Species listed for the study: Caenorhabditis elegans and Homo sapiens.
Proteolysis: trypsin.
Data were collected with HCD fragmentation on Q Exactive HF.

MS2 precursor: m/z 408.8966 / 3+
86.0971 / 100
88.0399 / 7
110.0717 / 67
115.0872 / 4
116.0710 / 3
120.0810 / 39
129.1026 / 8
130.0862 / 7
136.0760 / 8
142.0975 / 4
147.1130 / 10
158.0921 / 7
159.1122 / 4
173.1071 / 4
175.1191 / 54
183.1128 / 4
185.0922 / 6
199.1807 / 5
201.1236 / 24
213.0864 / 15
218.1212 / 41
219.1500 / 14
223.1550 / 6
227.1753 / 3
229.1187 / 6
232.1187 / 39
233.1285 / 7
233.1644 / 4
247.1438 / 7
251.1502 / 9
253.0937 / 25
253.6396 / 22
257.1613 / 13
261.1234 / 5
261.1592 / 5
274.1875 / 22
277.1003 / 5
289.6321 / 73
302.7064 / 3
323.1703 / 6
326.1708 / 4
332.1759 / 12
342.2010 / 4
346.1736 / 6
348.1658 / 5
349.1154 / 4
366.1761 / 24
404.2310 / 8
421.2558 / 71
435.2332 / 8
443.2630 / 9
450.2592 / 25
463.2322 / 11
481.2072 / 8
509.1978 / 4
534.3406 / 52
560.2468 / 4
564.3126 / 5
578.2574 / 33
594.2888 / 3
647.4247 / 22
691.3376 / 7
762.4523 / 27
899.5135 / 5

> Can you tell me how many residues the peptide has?
Length: 10 residues.

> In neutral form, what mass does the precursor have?
The calculation (m/z − 1.00728) × 3 returns 1223.668 Da.

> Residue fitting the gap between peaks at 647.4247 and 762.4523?
The gap equals 115.0276 and corresponds to aspartate (D), which has a residue mass of 115.0269.

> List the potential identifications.
PDLHDLLFVR
Reliability: 0.99

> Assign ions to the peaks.
86.10 is immonium L/I, 289.63 is b5(2+), 421.26 is y3, 110.07 is immonium H, 175.12 is y1, 534.34 is y4, 232.12 is b4(2+), 120.08 is immonium F, 578.26 is b5, 762.45 is y6, 450.26 is y7(2+), 253.09 is int HD, 201.12 is int DL-CO, 366.18 is int DLH, 274.19 is y2, 647.42 is y5, 213.09 is b2, 219.15 is int FV-CO, 257.16 is y2-NH3, 463.23 is b4, 251.15 is int LH, 481.21 is int DLHD, 404.23 is y3-NH3, 435.23 is a4, 247.14 is int FV, 88.04 is immonium D, 158.09 is y1-NH3, 691.34 is b6, 223.16 is int LH-CO, 346.17 is b6(2+), 185.09 is a2, 229.12 is int DL, 261.16 is int LF, 564.31 is y9(2+), 199.18 is int LL-CO, 899.51 is y7, 560.25 is b5-H2O, 233.16 is int LF-CO, 326.17 is b3, 342.20 is int DLL, 227.18 is int LL

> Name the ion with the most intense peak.
m/z 86.0971 corresponds to immonium L/I, i.e. the immonium ion of leucine or isoleucine.

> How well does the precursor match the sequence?
The theoretical m/z is 408.8960, which gives an error of +1.4 ppm.

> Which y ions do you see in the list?
y1, y2, y3, y4, y5, y6, y7 and y9.